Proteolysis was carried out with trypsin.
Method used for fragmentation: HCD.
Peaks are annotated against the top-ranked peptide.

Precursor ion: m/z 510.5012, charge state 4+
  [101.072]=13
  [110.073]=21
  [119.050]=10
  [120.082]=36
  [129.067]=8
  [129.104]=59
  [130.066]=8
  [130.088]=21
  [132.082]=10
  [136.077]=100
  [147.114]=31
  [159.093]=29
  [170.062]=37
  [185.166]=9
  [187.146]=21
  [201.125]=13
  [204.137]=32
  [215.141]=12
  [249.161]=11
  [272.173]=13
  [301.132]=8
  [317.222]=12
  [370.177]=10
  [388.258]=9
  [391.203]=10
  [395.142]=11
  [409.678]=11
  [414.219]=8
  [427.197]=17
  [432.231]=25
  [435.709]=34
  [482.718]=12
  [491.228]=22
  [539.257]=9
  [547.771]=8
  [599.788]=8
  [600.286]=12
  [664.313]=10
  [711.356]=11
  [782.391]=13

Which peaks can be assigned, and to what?
y1 147.114
y2 204.137
y3 317.222
y4 388.258
y6 711.356
y7 782.391
b7^2 370.177
b8^2 427.197
b9^2 491.228
b10^2 547.771
y1-H2O 129.104
y1-NH3 130.088
b9-NH3^2 482.718
b10-NH3^2 539.257
int(YAC[Carbamidomethyl]) 395.142
Q immonium 101.072
H immonium 110.073
Y immonium 136.077

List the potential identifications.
{"KDHGDVSNQLYAC[Carbamidomethyl]YAIGK": 0.99}

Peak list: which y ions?
y1, y2, y3, y4, y6 and y7.

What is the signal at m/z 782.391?
m/z 782.391 is due to y7, that is, the last 7 residues (ACYAIGK), charge 1+.

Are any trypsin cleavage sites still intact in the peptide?
The count is 1, after K1.